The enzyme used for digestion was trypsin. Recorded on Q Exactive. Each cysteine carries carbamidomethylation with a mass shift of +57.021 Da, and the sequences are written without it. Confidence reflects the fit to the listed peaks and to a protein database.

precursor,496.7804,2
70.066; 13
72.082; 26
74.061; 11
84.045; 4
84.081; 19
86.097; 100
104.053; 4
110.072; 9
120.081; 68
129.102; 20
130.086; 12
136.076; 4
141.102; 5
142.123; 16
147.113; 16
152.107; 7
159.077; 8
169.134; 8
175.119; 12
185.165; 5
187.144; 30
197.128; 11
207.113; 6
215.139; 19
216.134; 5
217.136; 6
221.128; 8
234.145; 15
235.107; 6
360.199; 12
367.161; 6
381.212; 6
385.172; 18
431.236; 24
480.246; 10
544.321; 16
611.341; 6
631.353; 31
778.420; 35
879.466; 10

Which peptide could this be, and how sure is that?
LTFSLAGQR [99%]

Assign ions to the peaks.
74.061 imm. T | 84.045 imm. Q-NH3 | 86.097 imm. L/I | 120.081 imm. F | 175.119 y1 | 187.144 a2 | 197.128 b2-H2O | 207.113 internal-FS-CO | 215.139 b2 | 235.107 internal-FS | 360.199 y3 | 431.236 y4 | 544.321 y5 | 631.353 y6 | 778.420 y7 | 879.466 y8

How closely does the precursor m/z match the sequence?
The calculated m/z equals 496.7798; accordingly, the error equals +1.2 ppm.

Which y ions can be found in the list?
y1, y3, y4, y5, y6, y7 and y8.